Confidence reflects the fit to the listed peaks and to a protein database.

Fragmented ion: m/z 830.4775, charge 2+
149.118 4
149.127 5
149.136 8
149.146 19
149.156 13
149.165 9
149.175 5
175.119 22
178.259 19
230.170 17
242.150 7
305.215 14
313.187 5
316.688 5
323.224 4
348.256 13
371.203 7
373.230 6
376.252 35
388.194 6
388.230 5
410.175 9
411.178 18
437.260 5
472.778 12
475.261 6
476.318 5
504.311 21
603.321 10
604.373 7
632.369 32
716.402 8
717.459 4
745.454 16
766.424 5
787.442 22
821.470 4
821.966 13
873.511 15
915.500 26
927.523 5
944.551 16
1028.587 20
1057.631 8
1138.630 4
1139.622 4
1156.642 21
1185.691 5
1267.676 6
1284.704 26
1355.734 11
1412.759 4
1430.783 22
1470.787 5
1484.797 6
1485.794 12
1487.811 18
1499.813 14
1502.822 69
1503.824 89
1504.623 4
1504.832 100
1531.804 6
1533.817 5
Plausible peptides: {"[TMTpro]-AQQIQALQSNVR": 0.99}
Molecular formula: C64[13C]7H123N21[15N]2O22
Mass error: +1.0 ppm
Intensity explained: 43%
Bond coverage: 10 of 11
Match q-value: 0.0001
From protein: Fibrinogen alpha chain (Fga, E9PV24)
Location: 150-161
Species: Mus musculus
Order not fixed by the main ion series: N10-V11
Identified fragments:
175.119  y1
388.230  y3
475.261  y4
603.321  y5
716.402  y6
787.442  y7
915.500  y8
1028.587  y9
1156.642  y10
1284.704  y11
376.252  b1
504.311  b2
632.369  b3
745.454  b4
873.511  b5
944.551  b6
1057.631  b7
1185.691  b8
371.203  y3-NH3
1138.630  y10-H2O
1139.622  y10-NH3
1267.676  y11-NH3
927.523  b6-NH3
348.256  a1
476.318  a2
604.373  a3
717.459  a4
821.470  p-H2O²⁺
821.966  p-NH3²⁺
242.150  internal QI
313.187  internal IQA
305.215  intact tag

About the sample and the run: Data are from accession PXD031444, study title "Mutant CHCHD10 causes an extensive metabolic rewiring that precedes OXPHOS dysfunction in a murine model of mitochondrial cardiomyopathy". Species of origin: Mus musculus. Digest: trypsin. The fragmentation method was HCD, and the measurements were made on Orbitrap Fusion Lumos.